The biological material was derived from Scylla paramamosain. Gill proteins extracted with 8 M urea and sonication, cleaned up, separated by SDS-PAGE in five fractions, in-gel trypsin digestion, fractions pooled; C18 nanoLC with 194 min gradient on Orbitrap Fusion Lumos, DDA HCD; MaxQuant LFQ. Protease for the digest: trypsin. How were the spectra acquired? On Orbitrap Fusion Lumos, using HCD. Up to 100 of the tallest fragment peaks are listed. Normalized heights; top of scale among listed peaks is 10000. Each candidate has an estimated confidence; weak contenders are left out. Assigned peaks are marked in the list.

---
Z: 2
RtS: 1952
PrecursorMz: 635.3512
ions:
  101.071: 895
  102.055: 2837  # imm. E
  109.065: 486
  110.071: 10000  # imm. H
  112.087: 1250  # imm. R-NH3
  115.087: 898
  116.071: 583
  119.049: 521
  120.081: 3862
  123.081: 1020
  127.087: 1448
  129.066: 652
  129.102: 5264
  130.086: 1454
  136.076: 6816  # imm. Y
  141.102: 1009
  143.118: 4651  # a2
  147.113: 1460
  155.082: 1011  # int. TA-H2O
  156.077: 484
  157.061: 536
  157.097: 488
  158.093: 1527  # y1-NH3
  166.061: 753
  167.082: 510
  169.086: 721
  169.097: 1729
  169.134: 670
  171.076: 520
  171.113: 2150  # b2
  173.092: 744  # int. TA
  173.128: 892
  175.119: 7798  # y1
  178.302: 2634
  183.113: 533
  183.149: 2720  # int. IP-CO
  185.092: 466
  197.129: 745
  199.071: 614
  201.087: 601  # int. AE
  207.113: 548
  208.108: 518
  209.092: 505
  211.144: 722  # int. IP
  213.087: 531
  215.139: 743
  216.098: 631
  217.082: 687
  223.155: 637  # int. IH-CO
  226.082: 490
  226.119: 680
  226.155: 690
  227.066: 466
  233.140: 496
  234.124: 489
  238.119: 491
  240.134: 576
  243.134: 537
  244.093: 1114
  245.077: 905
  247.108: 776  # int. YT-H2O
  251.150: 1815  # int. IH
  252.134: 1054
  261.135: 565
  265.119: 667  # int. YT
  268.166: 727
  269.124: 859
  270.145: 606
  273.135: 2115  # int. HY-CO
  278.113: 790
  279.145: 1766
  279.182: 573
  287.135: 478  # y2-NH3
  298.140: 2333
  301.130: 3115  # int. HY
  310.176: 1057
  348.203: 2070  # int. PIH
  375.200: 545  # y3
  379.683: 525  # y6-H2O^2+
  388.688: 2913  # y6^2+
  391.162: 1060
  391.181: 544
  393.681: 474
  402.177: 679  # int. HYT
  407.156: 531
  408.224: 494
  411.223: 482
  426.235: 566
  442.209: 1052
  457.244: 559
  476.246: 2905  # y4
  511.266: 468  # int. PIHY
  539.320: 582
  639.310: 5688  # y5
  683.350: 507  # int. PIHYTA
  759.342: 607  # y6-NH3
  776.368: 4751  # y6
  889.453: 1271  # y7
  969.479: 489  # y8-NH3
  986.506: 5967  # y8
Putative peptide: GIIPIHYTAER, high
Mods: none | Elemental formula: C58H92N16O16 | Precursor mass error: +0.1 ppm | Intensity explained: 58% | Backbone bonds with an ion: 8 of 10 | Source protein: Pyruvate kinase (O3P69_019659, A0AAW0SXD5) | Position in protein: 452-462 | Taxon: Scylla paramamosain